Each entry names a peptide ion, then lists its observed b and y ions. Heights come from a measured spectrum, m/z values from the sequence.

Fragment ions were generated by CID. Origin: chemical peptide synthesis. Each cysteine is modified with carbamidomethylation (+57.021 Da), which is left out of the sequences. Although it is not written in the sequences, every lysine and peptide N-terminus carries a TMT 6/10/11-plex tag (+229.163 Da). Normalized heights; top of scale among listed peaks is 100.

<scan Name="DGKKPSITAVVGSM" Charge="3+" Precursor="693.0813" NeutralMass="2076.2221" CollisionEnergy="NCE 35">
<masses>237.090 294.112 345.197 393.180 492.249 558.871 607.397 650.913 664.333 707.455 757.979 759.477 777.417 793.498 838.513 843.032 864.450 867.023 892.566 921.077 961.502 964.593</masses>
<heights>3 1 21 3 1 10 3 8 6 5 14 3 1 43 1 100 1 33 26 39 41 8</heights>
<annotation>"y2" "y3" "b1" "y4" "y5" "b4++" "b5++" "b6++" "y7" "b7++" "b8++" "b3" "y8" "b9++" "y12++" "b10++" "y9" "y13++" "b11++" "b12++" "y10" "b13++"</annotation>
</scan>

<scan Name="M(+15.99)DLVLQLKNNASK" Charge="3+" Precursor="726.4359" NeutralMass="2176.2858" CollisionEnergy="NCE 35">
<masses>708.438 737.461 843.538 901.516</masses>
<heights>25 25 100 25</heights>
<annotation>"b8++" "y9++" "y11++" "b12++"</annotation>
</scan>

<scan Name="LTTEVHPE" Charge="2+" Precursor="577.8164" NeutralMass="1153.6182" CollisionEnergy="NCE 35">
<masses>245.113 343.254 382.172 444.302 455.763 481.241 504.290 545.350 674.392 773.461 812.378 910.520</masses>
<heights>71 2 6 2 54 18 6 5 47 79 3 100</heights>
<annotation>"y2" "b1" "y3" "b2" "b6++" "y4" "b7++" "b3" "b4" "b5" "y7" "b6"</annotation>
</scan>

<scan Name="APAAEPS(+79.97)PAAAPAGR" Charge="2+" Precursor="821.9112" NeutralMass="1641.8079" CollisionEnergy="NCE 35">
<masses>301.207 400.230 469.297 471.267 487.726 540.334 542.305 552.248 587.766 613.342 623.285 669.377 671.811 710.394 766.430 877.393 933.428 974.445 1030.481 1101.518 1103.488 1172.555 1174.525 1243.592 1245.562 1340.645 1342.615 1468.703</masses>
<heights>17 12 5 18 1 9 10 2 1 2 8 79 8 100 11 14 4 39 2 6 2 14 4 10 9 3 17 7</heights>
<annotation>"b1" "y4" "b3" "y5" "y10++" "b4" "y6" "y11++" "y12++" "y7" "y13++" "b5" "y14++" "y8" "b6" "y9" "b7" "y10" "b8" "b9" "y11" "b10" "y12" "b11" "y13" "b12" "y14" "b14"</annotation>
</scan>

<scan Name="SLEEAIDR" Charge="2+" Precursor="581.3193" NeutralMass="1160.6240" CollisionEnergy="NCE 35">
<masses>175.119 290.146 317.202 403.230 430.286 474.267 559.329 603.310 688.371 732.352 759.409 845.436 872.493 987.520</masses>
<heights>26 3 10 3 7 50 38 23 55 8 32 12 26 100</heights>
<annotation>"y1" "y2" "b1" "y3" "b2" "y4" "b3" "y5" "b4" "y6" "b5" "y7" "b6" "b7"</annotation>
</scan>

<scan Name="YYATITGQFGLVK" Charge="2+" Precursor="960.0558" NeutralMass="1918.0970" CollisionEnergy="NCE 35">
<masses>376.276 393.234 475.344 489.303 556.297 588.428 627.334 645.450 646.892 728.382 792.518 841.466 920.577 942.513 977.598 999.535 1078.646 1127.593 1191.730 1274.662 1292.778 1331.683 1363.815 1444.767 1526.878 1543.836</masses>
<heights>43 26 26 2 38 8 45 38 8 55 42 51 13 61 41 11 100 32 28 18 37 13 28 19 22 29</heights>
<annotation>"y1" "b1" "y2" "y7++" "b2" "y3" "b3" "y4" "y10++" "b4" "y5" "b5" "y6" "b6" "y7" "b7" "y8" "b8" "y9" "b9" "y10" "b10" "y11" "b11" "y12" "b12"</annotation>
</scan>

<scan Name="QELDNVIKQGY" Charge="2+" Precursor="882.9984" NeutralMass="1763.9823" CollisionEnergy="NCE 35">
<masses>358.229 487.271 600.355 699.922 715.382 724.419 763.951 829.425 837.503 928.494 936.572 1041.578 1050.615 1165.641 1278.725 1407.768</masses>
<heights>18 32 15 95 100 41 89 17 23 26 7 24 56 11 8 4</heights>
<annotation>"b1" "b2" "b3" "b8++" "b4" "y4" "b9++" "b5" "y5" "b6" "y6" "b7" "y7" "y8" "y9" "y10"</annotation>
</scan>

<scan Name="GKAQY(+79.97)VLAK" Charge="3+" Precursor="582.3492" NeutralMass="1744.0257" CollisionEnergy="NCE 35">
<masses>188.642 287.192 322.728 330.236 358.247 376.276 422.276 447.313 451.751 515.780 543.791 551.299 560.397 593.325 644.450 649.867 659.465 685.386 715.487 729.928 843.545 902.495 1030.554 1101.591 1185.643 1298.727 1369.765</masses>
<heights>1 3 33 1 37 50 50 64 4 6 73 16 100 34 6 95 32 44 8 8 4 11 2 10 1 2 2</heights>
<annotation>"y1++" "b1" "b2++" "y4++" "b3++" "y1" "b4++" "y2" "y5++" "y6++" "b5++" "y7++" "y3" "b6++" "b2" "b7++" "y4" "b8++" "b3" "y8++" "b4" "y5" "y6" "y7" "b6" "b7" "b8"</annotation>
</scan>

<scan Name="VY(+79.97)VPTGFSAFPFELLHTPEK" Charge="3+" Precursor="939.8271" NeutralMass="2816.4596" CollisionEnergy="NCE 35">
<masses>301.689 329.239 376.276 420.742 477.285 505.318 533.827 572.268 598.348 602.371 671.337 671.882 703.419 720.408 768.389 793.943 829.461 840.478 869.437 872.977 926.459 953.562 975.022 1025.546 1058.031 1066.646 1073.527 1108.555 1123.607 1160.559 1195.688 1221.603 1231.596 1245.121 1342.757 1378.665 1439.810 1586.878 1622.786 1751.828 1864.912 1977.996</masses>
<heights>2 4 28 4 1 8 2 17 3 100 40 13 57 30 4 15 6 61 22 16 13 17 4 2 44 14 25 33 5 4 7 16 7 8 4 68 17 2 2 3 4 7</heights>
<annotation>"y3++" "b1" "y1" "y5++" "y6++" "y2" "y7++" "b2" "y8++" "y3" "b3" "y9++" "y4" "y10++" "b4" "y11++" "y12++" "y5" "b5" "y13++" "b6" "y6" "y15++" "y16++" "b16++" "y7" "b7" "b17++" "y18++" "b8" "y8" "b19++" "b9" "y19++" "y9" "b10" "y10" "y11" "b12" "b13" "b14" "b15"</annotation>
</scan>

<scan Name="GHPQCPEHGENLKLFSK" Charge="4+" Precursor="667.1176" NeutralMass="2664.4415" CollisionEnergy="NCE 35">
<masses>287.192 325.185 376.276 391.520 405.200 424.251 463.308 518.248 521.303 540.863 544.328 586.777 587.342 597.405 610.376 615.288 619.693 648.337 649.362 654.426 673.036 679.809 686.031 715.722 718.948 723.460 735.054 736.831 747.458 748.073 764.065 793.373 809.393 815.988 880.509 929.035 1009.051 1035.488</masses>
<heights>5 9 5 5 12 46 11 12 1 8 32 12 11 7 14 6 35 19 20 10 7 3 12 2 17 9 3 9 100 89 3 5 10 41 8 64 18 8</heights>
<annotation>"b1" "b4++" "y1" "b8+++" "b5++" "b2" "y2" "b7++" "b3" "y5++" "y10+++" "b8++" "y11+++" "y6++" "y3" "b9++" "y12+++" "b13+++" "b4" "y7++" "y13+++" "b10++" "b14+++" "y14+++" "y8++" "y4" "b15+++" "b11++" "y9++" "y15+++" "b16+++" "b12++" "b5" "y10++" "y11++" "y12++" "y13++" "b7"</annotation>
</scan>